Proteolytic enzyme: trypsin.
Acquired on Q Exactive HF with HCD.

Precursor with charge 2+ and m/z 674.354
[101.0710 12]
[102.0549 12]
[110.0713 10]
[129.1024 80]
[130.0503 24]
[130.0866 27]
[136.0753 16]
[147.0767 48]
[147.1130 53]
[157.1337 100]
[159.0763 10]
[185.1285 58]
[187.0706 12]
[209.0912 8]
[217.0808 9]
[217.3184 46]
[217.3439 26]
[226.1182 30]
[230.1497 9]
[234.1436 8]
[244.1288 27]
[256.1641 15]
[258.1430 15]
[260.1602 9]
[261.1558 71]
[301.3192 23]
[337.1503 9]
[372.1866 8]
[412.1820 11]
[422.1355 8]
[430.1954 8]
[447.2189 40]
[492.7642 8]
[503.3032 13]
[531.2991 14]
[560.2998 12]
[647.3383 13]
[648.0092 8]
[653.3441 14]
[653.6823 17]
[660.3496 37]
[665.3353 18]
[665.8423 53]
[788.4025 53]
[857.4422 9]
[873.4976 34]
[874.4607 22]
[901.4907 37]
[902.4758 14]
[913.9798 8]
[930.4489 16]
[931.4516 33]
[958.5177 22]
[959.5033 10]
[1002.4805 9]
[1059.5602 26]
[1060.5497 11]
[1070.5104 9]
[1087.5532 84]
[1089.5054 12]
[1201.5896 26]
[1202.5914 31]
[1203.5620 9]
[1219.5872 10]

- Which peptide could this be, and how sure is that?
  RFQVEQIGENK
Assignment confidence: 99%

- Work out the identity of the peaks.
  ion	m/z
y1	147.1130
y2	261.1558
y4	447.2189
y5	560.2998
b4	531.2991
b5	660.3496
b6	788.4025
b7	901.4907
b8	958.5177
b9	1087.5532
b10	1201.5896
y1-H2O	129.1024
y1-NH3	130.0866
y2-NH3	244.1288
y3-H2O	372.1866
y4-NH3	430.1954
b9-NH3	1070.5104
a7	873.4976
a9	1059.5602
precursor-NH3++	665.8423
immonium Q	101.0710
immonium E	102.0549
b10 M+1	1202.5914

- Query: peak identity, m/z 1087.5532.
  The ion b9 accounts for m/z 1087.5532: the first 9 residues (RFQVEQIGE), charge 1+.

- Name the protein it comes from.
  Microtubule-actin cross-linking factor 1, isoforms 6/7 (Macf1, Q69ZZ9), residues 3055 to 3065.

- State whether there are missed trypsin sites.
  1, C-terminal to R1.